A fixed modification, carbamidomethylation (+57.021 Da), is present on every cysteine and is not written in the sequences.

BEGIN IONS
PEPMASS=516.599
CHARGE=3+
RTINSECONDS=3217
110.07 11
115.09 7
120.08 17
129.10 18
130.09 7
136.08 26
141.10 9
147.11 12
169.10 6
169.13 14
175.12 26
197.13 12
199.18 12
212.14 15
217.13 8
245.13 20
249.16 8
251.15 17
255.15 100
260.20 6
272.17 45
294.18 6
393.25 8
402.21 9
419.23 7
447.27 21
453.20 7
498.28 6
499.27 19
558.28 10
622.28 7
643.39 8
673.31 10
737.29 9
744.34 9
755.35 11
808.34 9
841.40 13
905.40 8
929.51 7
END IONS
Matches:
1. LHPVPVPADWM(ox)NR (almost certain)
Chemical formula: C70H106N20O18S
Matched intensity: 30%
Backbone bonds with an ion: 6 of 12
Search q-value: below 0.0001
Source protein: Neurogenic locus notch homolog protein 2 (NOTCH2, Q04721)
Position in protein: 2244-2256
Protein's organism: Homo sapiens
Order taken from the database: L1-H2, P3-V4, P5-V6, A8-D9, W10-N12
Matched peaks: imm H (110.07), y1 (175.12), b2 (251.15), internal PVP (294.18), internal PVPV (393.25), b4 (447.27), y7(2+) (453.20), y4-CH4SO (558.28), y4 (622.28), b6 (643.39), y5-CH4SO (673.31), y6-CH4SO (744.34), y6 (808.34), y7-CH4SO (841.40), y7 (905.40)

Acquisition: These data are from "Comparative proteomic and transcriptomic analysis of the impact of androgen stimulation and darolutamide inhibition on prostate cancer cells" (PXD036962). Taxon: Homo sapiens. Digestion protease: trypsin. Acquired on Q Exactive Plus with HCD.